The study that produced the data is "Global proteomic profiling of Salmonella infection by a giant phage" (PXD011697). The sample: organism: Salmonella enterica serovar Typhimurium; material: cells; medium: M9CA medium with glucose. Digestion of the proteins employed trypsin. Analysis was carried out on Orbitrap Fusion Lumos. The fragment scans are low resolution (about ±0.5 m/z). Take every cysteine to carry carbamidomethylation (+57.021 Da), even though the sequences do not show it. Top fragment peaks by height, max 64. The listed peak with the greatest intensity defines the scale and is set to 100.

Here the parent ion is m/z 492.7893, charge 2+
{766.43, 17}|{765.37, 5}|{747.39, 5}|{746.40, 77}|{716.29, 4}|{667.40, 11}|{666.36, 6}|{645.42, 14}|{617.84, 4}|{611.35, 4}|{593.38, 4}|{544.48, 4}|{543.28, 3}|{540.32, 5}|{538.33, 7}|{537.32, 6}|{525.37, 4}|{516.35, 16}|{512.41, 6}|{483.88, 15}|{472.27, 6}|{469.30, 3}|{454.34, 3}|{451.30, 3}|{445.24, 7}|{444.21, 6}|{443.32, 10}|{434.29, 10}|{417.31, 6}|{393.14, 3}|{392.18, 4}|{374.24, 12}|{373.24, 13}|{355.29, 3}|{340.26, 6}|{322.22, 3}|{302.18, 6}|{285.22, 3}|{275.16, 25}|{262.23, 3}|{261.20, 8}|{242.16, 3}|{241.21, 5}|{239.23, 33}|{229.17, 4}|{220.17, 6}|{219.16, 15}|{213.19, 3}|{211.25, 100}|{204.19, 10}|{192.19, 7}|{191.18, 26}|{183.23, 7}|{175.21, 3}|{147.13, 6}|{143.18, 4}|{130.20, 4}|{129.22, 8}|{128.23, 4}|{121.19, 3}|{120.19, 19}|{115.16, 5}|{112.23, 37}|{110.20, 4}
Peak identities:
  147.13 y1
  204.19 y2
  211.25 a2
  239.23 b2
  275.16 y3
  322.22 b3-H2O
  340.26 b3
  374.24 y4
  445.24 y5
  451.30 b4-H2O
  469.30 b4
  483.88 prec-H2O 2+
  516.35 y6
  540.32 b5
  593.38 b6-H2O
  611.35 b6
  645.42 y7
  746.40 y8
  747.39 y8 M+1
Best hit: (+26)-VLTEAAVAGK - 80% or none of these - 20%